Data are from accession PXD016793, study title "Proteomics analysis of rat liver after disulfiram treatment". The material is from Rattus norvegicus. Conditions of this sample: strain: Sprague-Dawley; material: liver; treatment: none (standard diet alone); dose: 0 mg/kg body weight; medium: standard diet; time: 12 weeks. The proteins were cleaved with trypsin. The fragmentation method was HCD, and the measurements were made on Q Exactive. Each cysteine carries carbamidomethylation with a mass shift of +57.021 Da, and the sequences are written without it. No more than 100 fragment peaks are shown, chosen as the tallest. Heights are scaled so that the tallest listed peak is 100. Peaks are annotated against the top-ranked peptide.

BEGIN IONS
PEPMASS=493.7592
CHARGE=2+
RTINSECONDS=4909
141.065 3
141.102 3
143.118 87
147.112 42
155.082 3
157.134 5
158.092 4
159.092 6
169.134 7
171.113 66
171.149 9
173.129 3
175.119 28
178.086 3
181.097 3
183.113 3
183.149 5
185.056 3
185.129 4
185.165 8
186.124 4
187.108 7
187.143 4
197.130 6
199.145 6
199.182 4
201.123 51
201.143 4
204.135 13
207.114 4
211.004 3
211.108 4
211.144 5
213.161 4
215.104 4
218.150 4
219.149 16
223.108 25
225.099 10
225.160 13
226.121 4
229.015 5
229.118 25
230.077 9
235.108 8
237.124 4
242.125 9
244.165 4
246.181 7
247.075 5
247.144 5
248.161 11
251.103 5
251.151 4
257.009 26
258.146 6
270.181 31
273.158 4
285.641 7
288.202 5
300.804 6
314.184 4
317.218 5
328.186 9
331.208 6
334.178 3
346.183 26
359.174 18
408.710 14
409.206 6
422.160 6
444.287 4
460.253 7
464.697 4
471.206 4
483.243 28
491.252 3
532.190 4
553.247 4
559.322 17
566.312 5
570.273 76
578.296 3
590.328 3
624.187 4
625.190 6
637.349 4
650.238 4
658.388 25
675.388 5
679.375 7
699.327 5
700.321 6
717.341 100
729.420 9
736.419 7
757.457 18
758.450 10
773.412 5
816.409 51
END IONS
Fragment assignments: y1 +R 175.119 | y3 +GN 346.183 | y4 +H 483.243 | y4^2 242.125 | y5 +S 570.273 | y5^2 285.641 | y6 +F 717.341 | y6^2 359.174 | y7 +V 816.409 | y7^2 408.710 | b2 +GI 171.113 | b3 +V 270.181 | y1-NH3 158.092 | y5-NH3 553.247 | y6-H2O 699.327 | y6-NH3 700.321 | a2 143.118 | int IV-CO 185.165 | int FS-CO 207.114 | int IV 213.161 | int VF-CO 219.149 | int SH 225.099 | int FS 235.108 | int VF 247.144 | int VFS 334.178
Assignment: GIVFSHGNR
Assignment confidence: 0.90
Mass error: -5.6 ppm
Explained intensity: 52%
Precursor neutral mass: 985.504 Da
Order not shown by the fragments: G1-I2, G7-N8